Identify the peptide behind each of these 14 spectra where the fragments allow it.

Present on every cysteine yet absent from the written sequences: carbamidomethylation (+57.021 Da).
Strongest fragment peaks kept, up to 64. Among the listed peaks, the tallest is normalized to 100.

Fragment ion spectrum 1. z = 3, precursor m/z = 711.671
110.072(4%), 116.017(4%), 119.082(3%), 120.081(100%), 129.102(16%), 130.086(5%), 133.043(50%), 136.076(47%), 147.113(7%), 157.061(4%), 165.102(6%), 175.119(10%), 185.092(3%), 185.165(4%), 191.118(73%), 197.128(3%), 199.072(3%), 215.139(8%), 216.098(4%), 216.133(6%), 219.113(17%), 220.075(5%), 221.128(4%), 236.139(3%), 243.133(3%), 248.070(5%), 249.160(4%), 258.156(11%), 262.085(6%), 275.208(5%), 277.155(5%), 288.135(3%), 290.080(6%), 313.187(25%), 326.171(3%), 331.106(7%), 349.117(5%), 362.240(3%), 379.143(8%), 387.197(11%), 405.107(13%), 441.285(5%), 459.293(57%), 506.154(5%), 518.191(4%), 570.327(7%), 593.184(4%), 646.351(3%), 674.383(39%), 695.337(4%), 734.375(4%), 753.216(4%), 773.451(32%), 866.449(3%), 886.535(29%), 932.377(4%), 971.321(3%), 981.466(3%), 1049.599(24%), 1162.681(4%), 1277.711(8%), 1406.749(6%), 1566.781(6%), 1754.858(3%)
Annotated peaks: 147.11 is y1, 275.21 is y2, 362.24 is y3, 459.29 is y4, 674.38 is y6, 773.45 is y7, 886.54 is y8, 1049.60 is y9, 1162.68 is y10, 1277.71 is y11, 1406.75 is y12, 1566.78 is y13, 1754.86 is y15, 219.11 is b2, 379.14 is b3, 971.32 is b8, 129.10 is y1-18, 130.09 is y1-17, 441.29 is y4-18, 570.33 is y5-17, 191.12 is a2, 185.09 is internal PS, 216.10 is internal SQ, 216.13 is internal SK, 220.08 is internal CS-28, 248.07 is internal CS, 249.16 is internal LY-28, 262.09 is internal TC, 277.16 is internal LY, 290.08 is internal CE, 313.19 is internal PSK, 331.11 is internal CST-18, 349.12 is internal CST, 405.11 is internal CED, 506.15 is internal TCED, 518.19 is internal CEDL, 120.08 is F immonium, 133.04 is C(cam) immonium, 136.08 is Y immonium
Candidates:
- AFCSTCEDLYLVSQPSKK [firm, 99%]
Modifications: only the fixed ones
Measured neutral mass: 2131.991 Da

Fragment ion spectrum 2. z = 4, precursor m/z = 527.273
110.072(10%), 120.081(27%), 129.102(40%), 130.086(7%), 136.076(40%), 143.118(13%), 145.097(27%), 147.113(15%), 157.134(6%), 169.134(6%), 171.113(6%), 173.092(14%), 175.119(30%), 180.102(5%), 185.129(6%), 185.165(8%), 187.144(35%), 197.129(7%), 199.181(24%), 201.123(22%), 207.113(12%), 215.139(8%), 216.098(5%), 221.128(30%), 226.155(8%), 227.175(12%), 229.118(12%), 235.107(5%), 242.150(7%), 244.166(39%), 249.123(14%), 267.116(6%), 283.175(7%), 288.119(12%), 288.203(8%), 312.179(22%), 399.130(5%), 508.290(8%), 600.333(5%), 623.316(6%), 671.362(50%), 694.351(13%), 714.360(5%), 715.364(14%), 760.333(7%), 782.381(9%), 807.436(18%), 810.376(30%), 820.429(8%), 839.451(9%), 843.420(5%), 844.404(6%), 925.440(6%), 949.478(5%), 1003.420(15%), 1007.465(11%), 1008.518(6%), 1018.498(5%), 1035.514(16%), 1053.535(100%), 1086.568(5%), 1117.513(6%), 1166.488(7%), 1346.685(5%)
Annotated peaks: 175.12 is y1, 312.18 is y2, 671.36 is y5, 1086.57 is y9, 600.33 is y10(2+), 1346.69 is y11, 173.09 is b2, 288.12 is b3, 843.42 is b8-64, 145.10 is a2, 1053.54 is precursor(2+), 110.07 is H immonium, 136.08 is Y immonium
Candidates:
- TADLVLM(+15.99)M(+15.99)LDATKPYVHR [good, 90%]
Modifications: oxidation on M7 and oxidation on M8
Measured neutral mass: 2105.063 Da

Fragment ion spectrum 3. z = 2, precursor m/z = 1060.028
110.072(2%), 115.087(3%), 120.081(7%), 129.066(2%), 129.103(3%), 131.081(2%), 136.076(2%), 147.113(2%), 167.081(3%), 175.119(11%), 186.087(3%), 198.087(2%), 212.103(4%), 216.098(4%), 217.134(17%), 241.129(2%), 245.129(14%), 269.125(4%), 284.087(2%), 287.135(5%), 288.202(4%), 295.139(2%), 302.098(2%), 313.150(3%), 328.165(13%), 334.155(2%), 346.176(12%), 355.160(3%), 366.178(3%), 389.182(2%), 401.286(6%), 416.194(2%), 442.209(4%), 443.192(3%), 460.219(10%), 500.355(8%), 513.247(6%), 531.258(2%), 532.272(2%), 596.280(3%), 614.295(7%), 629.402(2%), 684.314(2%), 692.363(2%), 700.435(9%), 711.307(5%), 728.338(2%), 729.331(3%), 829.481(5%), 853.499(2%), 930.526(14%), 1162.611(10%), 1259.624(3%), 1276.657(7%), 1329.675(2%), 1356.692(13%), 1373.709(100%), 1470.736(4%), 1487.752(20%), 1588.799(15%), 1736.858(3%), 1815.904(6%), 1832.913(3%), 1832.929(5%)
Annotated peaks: 175.12 is y1, 288.20 is y2, 401.29 is y3, 500.36 is y4, 629.40 is y5, 700.44 is y6, 829.48 is y7, 930.53 is y8, 1162.61 is y10, 1276.66 is y11, 1373.71 is y12, 1487.75 is y13, 1588.80 is y14, 1832.93 is y16, 129.07 is b2, 186.09 is b3, 287.14 is b4, 531.26 is b6, 1259.62 is y11-17, 1356.69 is y12-17, 1470.74 is y13-17, 1815.90 is y16-17, 269.13 is b4-18, 366.18 is b5-18, 513.25 is b6-18, 614.30 is b7-18, 728.34 is b8-18, 198.09 is internal TN-18, 212.10 is internal NP, 216.10 is internal TN, 217.13 is internal PF-28, 245.13 is internal PF, 295.14 is internal TNP-18, 313.15 is internal TNP, 328.17 is internal TPF-18, 346.18 is internal TPF, 460.22 is internal PFTN, 120.08 is F immonium
Candidates:
- AGGTPFTNPNTMTEAEVIIR [firm, 99%]
Modifications: none
Measured neutral mass: 2118.041 Da

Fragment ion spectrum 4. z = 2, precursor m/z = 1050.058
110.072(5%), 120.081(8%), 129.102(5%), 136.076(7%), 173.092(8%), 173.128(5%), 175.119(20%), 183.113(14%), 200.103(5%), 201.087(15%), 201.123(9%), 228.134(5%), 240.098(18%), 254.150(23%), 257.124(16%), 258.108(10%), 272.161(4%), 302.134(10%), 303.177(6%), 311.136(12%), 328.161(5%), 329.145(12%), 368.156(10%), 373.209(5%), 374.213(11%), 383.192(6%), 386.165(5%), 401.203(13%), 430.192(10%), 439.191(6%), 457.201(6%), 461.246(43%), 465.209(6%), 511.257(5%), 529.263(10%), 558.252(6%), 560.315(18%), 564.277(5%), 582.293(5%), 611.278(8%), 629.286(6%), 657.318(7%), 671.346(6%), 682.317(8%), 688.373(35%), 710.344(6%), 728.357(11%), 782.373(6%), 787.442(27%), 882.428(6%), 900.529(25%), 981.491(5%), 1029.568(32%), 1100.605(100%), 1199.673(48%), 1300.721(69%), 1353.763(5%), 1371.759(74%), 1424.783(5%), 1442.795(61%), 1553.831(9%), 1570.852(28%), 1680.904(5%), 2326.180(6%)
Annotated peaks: 175.12 is y1, 303.18 is y2, 374.21 is y3, 461.25 is y4, 560.32 is y5, 688.37 is y6, 787.44 is y7, 900.53 is y8, 1029.57 is y9, 1100.61 is y10, 1199.67 is y11, 1300.72 is y12, 1371.76 is y13, 1442.80 is y14, 1570.85 is y15, 201.12 is b2, 272.16 is b3, 401.20 is b4, 529.26 is b5, 657.32 is b6, 728.36 is b7, 671.35 is y6-17, 1424.78 is y14-18, 1553.83 is y15-17, 1680.90 is y16-18, 183.11 is b2-18, 254.15 is b3-18, 383.19 is b4-18, 710.34 is b7-18, 782.37 is b8-17, 882.43 is b9-18, 981.49 is b10-18, 173.13 is a2, 373.21 is a4, 173.09 is internal TA, 200.10 is internal QA, 201.09 is internal AE, 228.13 is internal VQ, 240.10 is internal EQ-18, 257.12 is internal QQ, 258.11 is internal EQ, 302.13 is internal TAE, 311.14 is internal AEQ-18, 328.16 is internal QQA, 329.15 is internal AEQ, 368.16 is internal EQQ-18, 386.17 is internal EQQ, 430.19 is internal TAEQ, 457.20 is internal AEQQ
Candidates:
- VTAEQQAATVAELVQVSAQR [firm, 99%]
Modifications: none
Measured neutral mass: 2098.101 Da

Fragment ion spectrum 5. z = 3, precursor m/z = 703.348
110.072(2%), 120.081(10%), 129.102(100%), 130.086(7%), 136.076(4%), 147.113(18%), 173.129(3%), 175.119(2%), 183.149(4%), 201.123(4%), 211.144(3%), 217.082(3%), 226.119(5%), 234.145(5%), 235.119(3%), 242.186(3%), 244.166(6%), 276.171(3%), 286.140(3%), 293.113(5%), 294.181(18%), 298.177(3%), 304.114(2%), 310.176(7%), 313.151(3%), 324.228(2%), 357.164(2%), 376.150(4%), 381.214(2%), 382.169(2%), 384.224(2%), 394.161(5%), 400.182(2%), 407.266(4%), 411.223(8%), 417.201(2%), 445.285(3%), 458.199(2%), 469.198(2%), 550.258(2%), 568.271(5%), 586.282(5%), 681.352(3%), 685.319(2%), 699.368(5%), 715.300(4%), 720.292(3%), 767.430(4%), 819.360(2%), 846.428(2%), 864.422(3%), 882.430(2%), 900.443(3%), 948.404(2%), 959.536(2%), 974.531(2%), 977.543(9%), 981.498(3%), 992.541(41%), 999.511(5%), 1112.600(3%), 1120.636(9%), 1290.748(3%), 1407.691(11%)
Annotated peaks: 147.11 is y1, 244.17 is y2, 977.54 is y9, 846.43 is y16(2+), 201.12 is b2, 417.20 is b4, 882.43 is b17(2+), 129.10 is y1-18, 130.09 is y1-17, 384.22 is y4-18, 959.54 is y9-18, 173.13 is a2, 110.07 is H immonium, 136.08 is Y immonium
Candidates:
- ISDTPGPNAYDPHLLDGTPK [tentative, 45%]
- ISDTPGPNAYDPHLIDGTPK [tentative, 45%]
The I/L forms fit the peaks equally well.
Measured neutral mass: 2107.022 Da

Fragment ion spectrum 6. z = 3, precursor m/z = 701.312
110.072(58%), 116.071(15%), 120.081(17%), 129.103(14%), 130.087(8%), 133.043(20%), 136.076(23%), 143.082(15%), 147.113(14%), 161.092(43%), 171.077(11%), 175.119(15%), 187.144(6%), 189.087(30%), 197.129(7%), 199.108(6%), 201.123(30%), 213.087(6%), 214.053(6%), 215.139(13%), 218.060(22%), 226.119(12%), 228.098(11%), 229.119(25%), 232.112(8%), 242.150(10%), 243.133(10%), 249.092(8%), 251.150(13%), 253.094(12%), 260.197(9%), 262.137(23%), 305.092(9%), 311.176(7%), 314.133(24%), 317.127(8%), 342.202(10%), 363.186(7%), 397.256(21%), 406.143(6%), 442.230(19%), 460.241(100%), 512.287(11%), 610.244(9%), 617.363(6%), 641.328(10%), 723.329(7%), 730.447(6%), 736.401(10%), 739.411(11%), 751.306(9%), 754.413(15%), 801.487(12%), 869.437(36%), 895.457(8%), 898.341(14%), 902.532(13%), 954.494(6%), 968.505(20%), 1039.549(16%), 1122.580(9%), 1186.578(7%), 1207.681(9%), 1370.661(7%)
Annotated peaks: 147.11 is y1, 260.20 is y2, 397.26 is y3, 512.29 is y4, 641.33 is y5, 754.41 is y6, 869.44 is y7, 968.51 is y8, 1039.55 is y9, 1186.58 is y10, 189.09 is b2, 406.14 is b4, 129.10 is y1-18, 130.09 is y1-17, 736.40 is y6-18, 1122.58 is y10-64, 1370.66 is y12-64, 171.08 is b2-18, 228.10 is b3-18, 751.31 is b7-18, 898.34 is b8-18, 161.09 is a2, 305.09 is internal SGC, 317.13 is internal GCV, 110.07 is H immonium, 133.04 is C(cam) immonium, 136.08 is Y immonium
Candidates:
- TSGCVYTM(+15.99)M(+15.99)AVDLEDHLK [firm, 99%]
Modifications: oxidation on M8 and oxidation on M9
Measured neutral mass: 2100.914 Da

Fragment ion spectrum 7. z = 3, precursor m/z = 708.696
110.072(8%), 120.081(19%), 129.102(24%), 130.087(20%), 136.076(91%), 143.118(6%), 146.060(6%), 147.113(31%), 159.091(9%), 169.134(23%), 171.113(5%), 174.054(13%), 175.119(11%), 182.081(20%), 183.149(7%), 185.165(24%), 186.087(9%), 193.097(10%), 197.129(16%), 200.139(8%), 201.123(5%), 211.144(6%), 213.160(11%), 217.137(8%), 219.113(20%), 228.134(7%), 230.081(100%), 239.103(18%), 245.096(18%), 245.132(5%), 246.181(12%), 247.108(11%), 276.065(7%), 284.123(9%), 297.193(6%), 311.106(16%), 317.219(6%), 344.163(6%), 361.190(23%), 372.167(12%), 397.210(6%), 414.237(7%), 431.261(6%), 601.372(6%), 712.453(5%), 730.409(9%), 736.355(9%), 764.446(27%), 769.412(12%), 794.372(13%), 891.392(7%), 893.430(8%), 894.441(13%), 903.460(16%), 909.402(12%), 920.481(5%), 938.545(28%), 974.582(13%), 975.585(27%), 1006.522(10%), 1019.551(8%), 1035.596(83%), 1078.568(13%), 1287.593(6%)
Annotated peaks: 147.11 is y1, 712.45 is y6, 938.55 is y8, 1035.60 is y9, 769.41 is y13(2+), 213.16 is b2, 129.10 is y1-18, 130.09 is y1-17, 200.14 is y2-18, 201.12 is y2-17, 185.17 is a2, 372.17 is internal WAN, 159.09 is W immonium
Candidates:
- VLDCVWANMPPELRPQAK [good, 90%]
Modifications: only the fixed ones
Measured neutral mass: 2123.066 Da

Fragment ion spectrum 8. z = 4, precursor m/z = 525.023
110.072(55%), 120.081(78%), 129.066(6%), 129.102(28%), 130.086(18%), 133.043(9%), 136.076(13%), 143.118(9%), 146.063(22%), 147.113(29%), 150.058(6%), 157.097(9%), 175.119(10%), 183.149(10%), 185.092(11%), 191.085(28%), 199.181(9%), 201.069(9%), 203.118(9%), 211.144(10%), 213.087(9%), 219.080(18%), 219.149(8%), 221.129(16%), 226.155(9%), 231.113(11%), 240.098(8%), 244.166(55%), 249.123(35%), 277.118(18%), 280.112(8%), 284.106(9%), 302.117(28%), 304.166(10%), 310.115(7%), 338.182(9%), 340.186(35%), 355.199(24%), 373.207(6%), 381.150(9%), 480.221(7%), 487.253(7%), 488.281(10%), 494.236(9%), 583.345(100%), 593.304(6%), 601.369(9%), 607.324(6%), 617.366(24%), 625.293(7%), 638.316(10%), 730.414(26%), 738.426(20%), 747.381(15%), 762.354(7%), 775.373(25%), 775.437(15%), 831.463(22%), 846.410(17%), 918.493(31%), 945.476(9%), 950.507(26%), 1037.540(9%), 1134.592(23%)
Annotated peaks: 147.11 is y1, 488.28 is y4, 601.37 is y5, 738.43 is y6, 950.51 is y8, 1037.54 is y9, 1134.59 is y10, 129.10 is y1-18, 130.09 is y1-17, 240.10 is b2-18, 638.32 is b6-18, 775.37 is b7-18, 846.41 is b8-18, 945.48 is b9-18, 310.12 is internal DGH, 355.20 is internal AVPS, 381.15 is internal DGHA, 480.22 is internal DHIN, 110.07 is H immonium
Candidates:
- QELLDGHAVPSPDHINNLK [good, 90%]
Modifications: none
Measured neutral mass: 2096.063 Da

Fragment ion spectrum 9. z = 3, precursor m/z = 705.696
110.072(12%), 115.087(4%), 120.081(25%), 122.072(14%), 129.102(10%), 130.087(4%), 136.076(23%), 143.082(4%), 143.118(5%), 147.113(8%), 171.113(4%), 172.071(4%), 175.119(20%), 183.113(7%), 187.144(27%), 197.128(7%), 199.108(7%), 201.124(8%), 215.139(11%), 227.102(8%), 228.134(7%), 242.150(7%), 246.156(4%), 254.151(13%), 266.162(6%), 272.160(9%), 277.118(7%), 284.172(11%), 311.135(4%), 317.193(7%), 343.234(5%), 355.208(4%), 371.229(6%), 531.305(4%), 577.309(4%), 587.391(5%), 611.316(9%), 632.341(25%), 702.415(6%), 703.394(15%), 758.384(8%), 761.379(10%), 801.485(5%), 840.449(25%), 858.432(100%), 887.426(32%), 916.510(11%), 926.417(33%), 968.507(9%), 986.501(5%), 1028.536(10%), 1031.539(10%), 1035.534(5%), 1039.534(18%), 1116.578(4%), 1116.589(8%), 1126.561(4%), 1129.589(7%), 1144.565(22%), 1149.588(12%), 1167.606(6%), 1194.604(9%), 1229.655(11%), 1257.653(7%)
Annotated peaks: 175.12 is y1, 246.16 is y2, 317.19 is y3, 632.34 is y6, 761.38 is y7, 858.43 is y8, 1028.54 is y10, 1129.59 is y11, 611.32 is b5, 758.38 is b6, 887.43 is b7, 986.50 is b8, 1144.57 is b10, 1257.65 is b11, 1126.56 is b10-18, 1116.58 is a10, 1229.66 is a11, 115.09 is internal AA-28, 143.08 is internal AA, 143.12 is internal GL-28, 171.11 is internal GL, 183.11 is internal VT-18, 197.13 is internal PV, 199.11 is internal EP-28, 201.12 is internal VT, 227.10 is internal EP, 254.15 is internal TGL-18, 272.16 is internal TGL, 277.12 is internal FE, 371.23 is internal VTGL, 120.08 is F immonium
Candidates:
- EREPVFEVTGLPESVEAAR [firm, 99%]
Modifications: none
Measured neutral mass: 2114.066 Da

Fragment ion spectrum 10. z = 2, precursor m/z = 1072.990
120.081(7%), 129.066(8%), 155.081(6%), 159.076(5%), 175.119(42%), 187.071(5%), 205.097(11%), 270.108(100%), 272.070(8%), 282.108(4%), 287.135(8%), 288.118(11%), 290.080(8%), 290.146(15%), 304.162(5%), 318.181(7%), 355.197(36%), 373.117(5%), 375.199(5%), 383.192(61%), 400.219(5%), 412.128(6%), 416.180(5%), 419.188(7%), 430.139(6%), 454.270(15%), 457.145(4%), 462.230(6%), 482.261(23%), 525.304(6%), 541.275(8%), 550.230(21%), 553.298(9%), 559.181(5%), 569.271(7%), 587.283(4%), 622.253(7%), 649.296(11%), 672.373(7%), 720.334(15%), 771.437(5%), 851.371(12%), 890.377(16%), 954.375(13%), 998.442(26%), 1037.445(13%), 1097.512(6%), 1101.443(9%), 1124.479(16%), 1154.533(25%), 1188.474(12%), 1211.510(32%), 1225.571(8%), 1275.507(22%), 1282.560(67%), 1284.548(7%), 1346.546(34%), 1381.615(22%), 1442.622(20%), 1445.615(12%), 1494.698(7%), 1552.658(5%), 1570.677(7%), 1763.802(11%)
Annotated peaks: 175.12 is y1, 304.16 is y2, 375.20 is y3, 462.23 is y4, 954.38 is y8, 1101.44 is y9, 1188.47 is y10, 1275.51 is y11, 1346.55 is y12, 1445.62 is y13, 205.10 is b2, 318.18 is b3, 587.28 is b6, 287.14 is y2-17, 890.38 is y8-64, 1037.45 is y9-64, 1124.48 is y10-64, 1211.51 is y11-64, 1282.56 is y12-64, 1381.62 is y13-64, 1494.70 is y14-64, 1763.80 is y17-64, 569.27 is b6-18, 270.11 is internal PGD, 288.12 is internal SAE, 383.19 is internal LPGD, 482.26 is internal PGDLV, 553.30 is internal PGDLVA, 120.08 is F immonium
Candidates:
- FGLPGDLVASSFGQM(+15.99)CSAER [firm, 99%]
Modifications: oxidation on M15
Measured neutral mass: 2143.965 Da

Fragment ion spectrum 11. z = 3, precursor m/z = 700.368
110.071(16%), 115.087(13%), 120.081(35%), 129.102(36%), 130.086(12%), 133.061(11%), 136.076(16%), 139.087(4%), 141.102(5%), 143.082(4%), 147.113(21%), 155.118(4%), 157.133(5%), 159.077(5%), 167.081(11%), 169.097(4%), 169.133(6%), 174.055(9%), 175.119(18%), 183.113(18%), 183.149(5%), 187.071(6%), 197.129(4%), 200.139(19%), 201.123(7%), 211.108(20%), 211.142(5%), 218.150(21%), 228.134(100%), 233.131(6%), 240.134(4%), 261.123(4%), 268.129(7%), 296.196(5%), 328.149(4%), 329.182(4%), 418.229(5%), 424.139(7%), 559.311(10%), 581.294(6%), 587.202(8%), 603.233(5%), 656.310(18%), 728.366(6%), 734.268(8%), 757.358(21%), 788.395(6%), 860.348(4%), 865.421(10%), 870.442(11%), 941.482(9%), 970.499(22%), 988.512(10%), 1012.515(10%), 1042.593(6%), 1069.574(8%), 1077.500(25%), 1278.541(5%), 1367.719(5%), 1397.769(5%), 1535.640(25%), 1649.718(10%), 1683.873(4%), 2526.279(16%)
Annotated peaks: 175.12 is y1, 656.31 is y6, 757.36 is y7, 870.44 is y8, 941.48 is y9, 1012.52 is y10, 211.14 is b2, 788.40 is b8, 988.51 is b10, 970.50 is b10-18, 1069.57 is b11-18, 183.15 is a2, 228.13 is internal AGV, 329.18 is internal AGVT, 110.07 is H immonium, 136.08 is Y immonium
Candidates:
- IPASYQAGVTVAALTGSEAHR [good, 90%]
Modifications: none
Measured neutral mass: 2098.082 Da

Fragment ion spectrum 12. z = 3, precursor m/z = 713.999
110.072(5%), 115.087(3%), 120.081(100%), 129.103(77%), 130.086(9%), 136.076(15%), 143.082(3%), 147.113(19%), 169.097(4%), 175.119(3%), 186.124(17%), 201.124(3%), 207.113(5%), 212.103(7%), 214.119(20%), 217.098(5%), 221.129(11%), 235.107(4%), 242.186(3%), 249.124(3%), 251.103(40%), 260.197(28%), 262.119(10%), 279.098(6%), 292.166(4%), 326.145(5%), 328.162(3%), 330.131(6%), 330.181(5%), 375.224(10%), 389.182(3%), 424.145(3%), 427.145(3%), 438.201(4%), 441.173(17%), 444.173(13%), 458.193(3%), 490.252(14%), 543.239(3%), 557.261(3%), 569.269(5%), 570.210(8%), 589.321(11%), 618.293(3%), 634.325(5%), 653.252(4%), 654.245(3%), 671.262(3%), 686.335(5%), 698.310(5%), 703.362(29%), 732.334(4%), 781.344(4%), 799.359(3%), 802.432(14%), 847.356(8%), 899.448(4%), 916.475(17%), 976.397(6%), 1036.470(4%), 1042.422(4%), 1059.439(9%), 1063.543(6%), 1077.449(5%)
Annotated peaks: 147.11 is y1, 260.20 is y2, 375.22 is y3, 490.25 is y4, 589.32 is y5, 703.36 is y6, 802.43 is y7, 916.48 is y8, 1063.54 is y9, 279.10 is b2, 618.29 is b5, 732.33 is b6, 847.36 is b7, 976.40 is b8, 1077.45 is b9, 129.10 is y1-18, 130.09 is y1-17, 242.19 is y2-18, 686.34 is y6-17, 899.45 is y8-17, 389.18 is b3-18, 1059.44 is b9-18, 251.10 is a2, 186.12 is internal NV-28, 212.10 is internal PN, 214.12 is internal NV, 221.13 is internal TF-28, 249.12 is internal TF, 262.12 is internal FN, 292.17 is internal YK, 326.15 is internal PNN, 328.16 is internal NVN, 330.13 is internal VDD, 441.17 is internal PNND, 444.17 is internal NVDD, 570.21 is internal PNNDE, 671.26 is internal PNNDET, 120.08 is F immonium, 136.08 is Y immonium
Candidates:
- DYKPNNDETFNVNVDDIK [firm, 99%]
Modifications: none
Measured neutral mass: 2138.975 Da

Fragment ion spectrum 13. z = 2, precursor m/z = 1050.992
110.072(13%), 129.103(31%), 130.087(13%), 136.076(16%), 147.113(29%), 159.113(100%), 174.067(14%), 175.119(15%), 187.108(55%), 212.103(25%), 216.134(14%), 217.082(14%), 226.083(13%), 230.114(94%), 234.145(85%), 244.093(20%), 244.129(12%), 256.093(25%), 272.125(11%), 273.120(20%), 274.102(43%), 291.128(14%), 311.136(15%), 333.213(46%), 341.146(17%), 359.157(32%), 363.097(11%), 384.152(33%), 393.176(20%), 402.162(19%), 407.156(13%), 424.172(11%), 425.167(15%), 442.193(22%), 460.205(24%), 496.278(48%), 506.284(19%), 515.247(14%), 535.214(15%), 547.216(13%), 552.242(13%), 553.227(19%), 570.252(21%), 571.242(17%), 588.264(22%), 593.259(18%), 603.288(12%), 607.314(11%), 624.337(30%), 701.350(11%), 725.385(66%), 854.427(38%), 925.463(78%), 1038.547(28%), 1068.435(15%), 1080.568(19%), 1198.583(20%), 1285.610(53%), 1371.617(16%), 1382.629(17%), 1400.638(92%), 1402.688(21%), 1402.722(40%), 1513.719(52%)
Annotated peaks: 147.11 is y1, 234.15 is y2, 333.21 is y3, 496.28 is y4, 624.34 is y5, 725.39 is y6, 854.43 is y7, 925.46 is y8, 1038.55 is y9, 1198.58 is y10, 1285.61 is y11, 1400.64 is y12, 1513.72 is y13, 187.11 is b2, 244.13 is b3, 359.16 is b4, 460.21 is b5, 588.26 is b6, 701.35 is b7, 129.10 is y1-18, 130.09 is y1-17, 607.31 is y5-17, 1382.63 is y12-18, 341.15 is b4-18, 442.19 is b5-18, 570.25 is b6-18, 571.24 is b6-17, 159.11 is a2, 216.13 is a3, 212.10 is internal TQ-18, 217.08 is internal DT, 230.11 is internal TQ, 256.09 is internal GDT-18, 272.13 is internal VGD, 274.10 is internal GDT, 363.10 is internal DSC, 393.18 is internal TQY, 402.16 is internal GDTQ, 136.08 is Y immonium
Candidates:
- SVGDTQIDSCIAETQYVSK [firm, 99%]
Modifications: only the fixed ones
Measured neutral mass: 2099.969 Da

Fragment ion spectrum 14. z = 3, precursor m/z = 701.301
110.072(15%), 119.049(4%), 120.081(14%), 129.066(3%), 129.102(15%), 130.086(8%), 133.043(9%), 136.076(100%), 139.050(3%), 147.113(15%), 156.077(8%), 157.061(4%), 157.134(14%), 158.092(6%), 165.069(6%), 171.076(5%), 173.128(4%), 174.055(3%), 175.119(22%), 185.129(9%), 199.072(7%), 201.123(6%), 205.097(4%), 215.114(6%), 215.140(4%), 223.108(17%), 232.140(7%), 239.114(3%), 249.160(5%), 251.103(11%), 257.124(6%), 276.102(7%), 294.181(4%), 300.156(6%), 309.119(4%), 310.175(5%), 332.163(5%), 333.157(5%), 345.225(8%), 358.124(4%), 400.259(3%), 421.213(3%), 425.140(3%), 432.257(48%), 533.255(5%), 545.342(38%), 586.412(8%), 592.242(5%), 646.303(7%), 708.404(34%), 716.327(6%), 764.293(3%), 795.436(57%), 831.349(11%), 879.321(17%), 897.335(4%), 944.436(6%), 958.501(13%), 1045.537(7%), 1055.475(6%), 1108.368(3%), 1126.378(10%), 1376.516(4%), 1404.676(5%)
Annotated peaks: 175.12 is y1, 232.14 is y2, 345.23 is y3, 432.26 is y4, 545.34 is y5, 708.40 is y6, 795.44 is y7, 958.50 is y8, 1045.54 is y9, 897.34 is b8, 158.09 is y1-17, 215.11 is y2-17, 199.07 is b2-18, 764.29 is b7-18, 1126.38 is b10-18, 173.13 is internal IS-28, 201.12 is internal IS, 223.11 is internal SY-28, 251.10 is internal SY, 257.12 is internal QQ, 425.14 is internal HGDD, 110.07 is H immonium, 133.04 is C(cam) immonium, 136.08 is Y immonium
Candidates:
- ESQQHGDDCSYSYISLGR [firm, 99%]
Modifications: only the fixed ones
Measured neutral mass: 2100.881 Da

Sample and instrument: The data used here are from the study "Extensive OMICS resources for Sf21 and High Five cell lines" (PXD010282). Organisms in this study: Spodoptera frugiperda and Trichoplusia ni. enzyme=trypsin. Fragment m/z values are singly charged equivalents where a charge could be assigned, and as recorded otherwise.